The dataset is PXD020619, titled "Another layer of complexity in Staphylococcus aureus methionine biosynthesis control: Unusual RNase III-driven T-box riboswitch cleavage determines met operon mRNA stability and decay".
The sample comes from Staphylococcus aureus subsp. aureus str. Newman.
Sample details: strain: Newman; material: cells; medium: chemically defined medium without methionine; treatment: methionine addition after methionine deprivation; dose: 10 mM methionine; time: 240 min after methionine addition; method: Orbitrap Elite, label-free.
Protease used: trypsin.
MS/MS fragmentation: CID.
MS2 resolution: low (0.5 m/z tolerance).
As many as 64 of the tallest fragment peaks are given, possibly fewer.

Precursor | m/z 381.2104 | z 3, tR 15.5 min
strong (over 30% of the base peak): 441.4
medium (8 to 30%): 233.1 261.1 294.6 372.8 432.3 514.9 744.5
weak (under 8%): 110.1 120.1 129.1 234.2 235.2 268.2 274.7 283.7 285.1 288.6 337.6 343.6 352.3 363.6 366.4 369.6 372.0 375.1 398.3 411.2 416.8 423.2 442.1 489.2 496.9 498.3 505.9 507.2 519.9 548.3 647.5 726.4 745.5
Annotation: 411.2 -> y3, 744.5 -> y6, 372.8 -> y6++, 441.4 -> y7++, 294.6 -> y7+++, 514.9 -> y8++, 261.1 -> b2, 398.3 -> b3, 366.4 -> b6++, 498.3 -> b8++, 432.3 -> y7-H2O++, 505.9 -> y8-H2O++, 233.1 -> a2, 120.1 -> immonium F, 745.5 -> y6 isotope
Assignment: LFHPVHTYK, probability 99%
Molecular formula: C56H80N14O12
Calculated mass: 1140.6080 Da
Matched intensity: 82%
Bond coverage: 5 of 8
Protein's organism: Staphylococcus aureus